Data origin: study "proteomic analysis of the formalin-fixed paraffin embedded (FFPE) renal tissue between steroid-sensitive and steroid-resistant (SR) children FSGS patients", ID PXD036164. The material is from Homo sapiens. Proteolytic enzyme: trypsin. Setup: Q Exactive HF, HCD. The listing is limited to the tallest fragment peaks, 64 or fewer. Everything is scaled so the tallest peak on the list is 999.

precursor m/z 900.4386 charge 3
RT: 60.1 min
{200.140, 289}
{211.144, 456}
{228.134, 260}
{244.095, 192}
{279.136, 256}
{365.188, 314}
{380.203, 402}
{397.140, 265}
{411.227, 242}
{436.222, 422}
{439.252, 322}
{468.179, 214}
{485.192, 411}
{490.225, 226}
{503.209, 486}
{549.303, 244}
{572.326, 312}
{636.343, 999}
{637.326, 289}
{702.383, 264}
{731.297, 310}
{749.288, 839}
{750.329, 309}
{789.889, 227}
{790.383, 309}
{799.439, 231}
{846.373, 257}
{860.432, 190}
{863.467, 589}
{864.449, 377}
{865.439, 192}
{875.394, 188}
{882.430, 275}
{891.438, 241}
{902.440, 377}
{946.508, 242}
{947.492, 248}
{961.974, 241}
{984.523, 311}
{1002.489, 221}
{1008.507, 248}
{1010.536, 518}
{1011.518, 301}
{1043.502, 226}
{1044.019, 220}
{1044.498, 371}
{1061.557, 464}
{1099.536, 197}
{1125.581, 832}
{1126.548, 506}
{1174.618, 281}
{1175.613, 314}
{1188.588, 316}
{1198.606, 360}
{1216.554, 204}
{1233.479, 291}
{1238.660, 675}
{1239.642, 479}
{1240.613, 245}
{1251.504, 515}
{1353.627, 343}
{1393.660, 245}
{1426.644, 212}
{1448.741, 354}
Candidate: QDSTAPSSTSSSDPILDFNISLAM[Oxidation]AK (prob. 90%)
Monoisotopic mass: 2698.2644 Da
Precursor mass error: +11.0 ppm
Matched intensity: 33%
From protein: Na(+)/H(+) exchange regulatory cofactor NHE-RF1 (NHERF1, O14745)
Organism: Homo sapiens
Assignments:
{200.140, 289} <y2-H2O>
{211.144, 456} <unassigned>
{228.134, 260} <unassigned>
{244.095, 192} <b2>
{279.136, 256} <unassigned>
{365.188, 314} <y3>
{380.203, 402} <unassigned>
{397.140, 265} <unassigned>
{411.227, 242} <unassigned>
{436.222, 422} <y4>
{439.252, 322} <unassigned>
{468.179, 214} <unassigned>
{485.192, 411} <b5-H2O>
{490.225, 226} <unassigned>
{503.209, 486} <b5>
{549.303, 244} <y5>
{572.326, 312} <unassigned>
{636.343, 999} <y6>
{637.326, 289} <unassigned>
{702.383, 264} <unassigned>
{731.297, 310} <unassigned>
{749.288, 839} <unassigned>
{750.329, 309} <unassigned>
{789.889, 227} <unassigned>
{790.383, 309} <unassigned>
{799.439, 231} <unassigned>
{846.373, 257} <unassigned>
{860.432, 190} <y16-H2O^2>
{863.467, 589} <y8>
{864.449, 377} <unassigned>
{865.439, 192} <unassigned>
{875.394, 188} <b9>
{882.430, 275} <unassigned>
{891.438, 241} <unassigned>
{902.440, 377} <unassigned>
{946.508, 242} <unassigned>
{947.492, 248} <unassigned>
{961.974, 241} <unassigned>
{984.523, 311} <unassigned>
{1002.489, 221} <unassigned>
{1008.507, 248} <unassigned>
{1010.536, 518} <y9>
{1011.518, 301} <unassigned>
{1043.502, 226} <unassigned>
{1044.019, 220} <unassigned>
{1044.498, 371} <unassigned>
{1061.557, 464} <unassigned>
{1099.536, 197} <unassigned>
{1125.581, 832} <y10>
{1126.548, 506} <unassigned>
{1174.618, 281} <unassigned>
{1175.613, 314} <unassigned>
{1188.588, 316} <unassigned>
{1198.606, 360} <unassigned>
{1216.554, 204} <unassigned>
{1233.479, 291} <b13-H2O>
{1238.660, 675} <y11>
{1239.642, 479} <unassigned>
{1240.613, 245} <unassigned>
{1251.504, 515} <b13>
{1353.627, 343} <unassigned>
{1393.660, 245} <unassigned>
{1426.644, 212} <unassigned>
{1448.741, 354} <unassigned>